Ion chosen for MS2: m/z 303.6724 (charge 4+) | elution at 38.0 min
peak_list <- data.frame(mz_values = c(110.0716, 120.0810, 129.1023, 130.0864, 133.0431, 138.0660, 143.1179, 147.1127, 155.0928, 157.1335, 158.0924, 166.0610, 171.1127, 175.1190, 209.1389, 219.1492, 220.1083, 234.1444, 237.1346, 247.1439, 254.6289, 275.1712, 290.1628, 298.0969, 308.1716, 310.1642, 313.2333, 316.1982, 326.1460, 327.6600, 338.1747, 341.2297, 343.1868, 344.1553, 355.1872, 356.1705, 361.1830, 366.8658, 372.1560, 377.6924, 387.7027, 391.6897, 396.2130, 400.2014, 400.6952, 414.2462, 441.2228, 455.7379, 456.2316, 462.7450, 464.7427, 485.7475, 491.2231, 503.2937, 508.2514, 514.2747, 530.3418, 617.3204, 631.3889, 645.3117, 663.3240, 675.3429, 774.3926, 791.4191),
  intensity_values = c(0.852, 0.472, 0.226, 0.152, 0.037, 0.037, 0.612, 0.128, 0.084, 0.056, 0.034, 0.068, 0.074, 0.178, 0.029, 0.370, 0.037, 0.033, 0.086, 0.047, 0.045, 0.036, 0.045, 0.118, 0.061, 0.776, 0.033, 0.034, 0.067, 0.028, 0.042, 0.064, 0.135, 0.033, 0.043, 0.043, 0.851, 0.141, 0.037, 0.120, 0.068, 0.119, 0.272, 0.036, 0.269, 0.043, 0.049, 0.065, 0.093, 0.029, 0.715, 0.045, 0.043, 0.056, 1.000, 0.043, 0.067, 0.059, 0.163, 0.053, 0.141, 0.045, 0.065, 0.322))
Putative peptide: IAVHC(cam)TVRGAK, probability 99%
Mods: carbamidomethylation on C5; Formula: C51H90N18O14S; Precursor mass error: +0.0 ppm; Share of listed intensity explained: 53%; Source protein: Large ribosomal subunit protein uL5 (RPL11, P62913); Protein's organism: Homo sapiens; Neutral mass: 1210.660 Da
Interpreted peaks: H immonium 110.07; y1-H2O 129.10; y1-NH3 130.09; C(cam) immonium 133.04; internal-AV-CO 143.12; y1 147.11; a2 157.13; internal-AV 171.11; internal-VH-CO 209.14; internal-VH 237.13; y3 275.17; internal-HC(cam) 298.10; internal-AVH 308.17; y8³⁺ 310.16; y6²⁺ 316.20; y9³⁺ 343.19; y10³⁺ 366.87; y7-NH3²⁺ 387.70; y7²⁺ 396.21; y4-NH3 414.25; y8-H2O²⁺ 455.74; y8-NH3²⁺ 456.23; y8²⁺ 464.74; y9²⁺ 514.27; y5 530.34; y6 631.39; y7-NH3 774.39; y7 791.42

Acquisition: Derived from Homo sapiens. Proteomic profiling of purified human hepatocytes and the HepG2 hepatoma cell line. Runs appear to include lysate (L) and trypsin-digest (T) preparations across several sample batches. The sample: method: Q Exactive, LC-MS/MS. The sample was digested using trypsin. Fragmentation used: HCD.